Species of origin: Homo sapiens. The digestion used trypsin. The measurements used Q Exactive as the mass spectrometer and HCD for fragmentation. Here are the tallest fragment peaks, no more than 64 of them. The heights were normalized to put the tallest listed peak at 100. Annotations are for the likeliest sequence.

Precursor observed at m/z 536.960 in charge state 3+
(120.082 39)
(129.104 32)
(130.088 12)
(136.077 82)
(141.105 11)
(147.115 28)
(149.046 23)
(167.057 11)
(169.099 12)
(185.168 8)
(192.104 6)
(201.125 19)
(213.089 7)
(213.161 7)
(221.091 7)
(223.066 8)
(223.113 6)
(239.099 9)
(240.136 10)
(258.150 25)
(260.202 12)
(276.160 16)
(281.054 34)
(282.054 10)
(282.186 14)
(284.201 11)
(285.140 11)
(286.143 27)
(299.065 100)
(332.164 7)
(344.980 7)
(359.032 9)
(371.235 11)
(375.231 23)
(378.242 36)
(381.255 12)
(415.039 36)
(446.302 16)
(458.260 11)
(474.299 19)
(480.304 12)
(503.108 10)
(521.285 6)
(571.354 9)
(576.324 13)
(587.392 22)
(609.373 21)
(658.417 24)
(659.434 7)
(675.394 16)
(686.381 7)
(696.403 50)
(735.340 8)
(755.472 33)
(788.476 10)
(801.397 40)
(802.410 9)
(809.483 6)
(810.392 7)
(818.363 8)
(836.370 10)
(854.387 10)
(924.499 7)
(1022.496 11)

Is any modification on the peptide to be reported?
No, nothing to report.

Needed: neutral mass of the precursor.
Computed: 1607.858 Da. Method: (m/z − 1.00728) × 3.

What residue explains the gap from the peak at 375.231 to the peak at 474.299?
The distance between the peaks is 99.068, which fits the residue mass of valine (V), 99.068.

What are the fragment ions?
136.077: Y immonium
120.082: F immonium
378.242: y7(2+)
755.472: y7
129.104: y1-18
147.115: y1
258.150: y2-18
658.417: y6
375.231: y3
587.392: y5
609.373: int. PALVVE
474.299: y4
276.160: y2
282.186: int. PAL
381.255: int. PALV
130.088: y1-17
284.201: int. ALV
1022.496: b9
854.387: b7
836.370: b7-18
735.340: b6-18
221.091: b2
686.381: y12-17(2+)

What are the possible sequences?
1. YGFHFTTPALVVEK, 99%